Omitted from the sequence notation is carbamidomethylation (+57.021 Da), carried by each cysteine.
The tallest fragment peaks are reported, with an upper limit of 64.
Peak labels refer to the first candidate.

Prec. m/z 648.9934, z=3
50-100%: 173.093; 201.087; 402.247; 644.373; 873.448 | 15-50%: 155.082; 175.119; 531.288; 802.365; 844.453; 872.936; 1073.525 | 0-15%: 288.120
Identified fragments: y(1) = 175.119, y(4) = 402.247, y(5) = 531.288, y(6) = 644.373, y(8) = 844.453, y(17)++ = 872.936, b(2) = 201.087, b(3) = 288.120, b(8) = 802.365, a(2) = 173.093
Peptide call: AESAESAREAVAELEAGVR
ID confidence: probable, 90%
Modifications: none
Monoisotopic mass: 1943.9548 Da
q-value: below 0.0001
Observed mass: 1943.958 Da

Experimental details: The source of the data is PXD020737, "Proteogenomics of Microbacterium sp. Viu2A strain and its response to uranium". Sampled organism(s): Microbacterium sp. Sample details: strain: Viu2A. The enzyme used for digestion was trypsin. MS used: Q Exactive HF.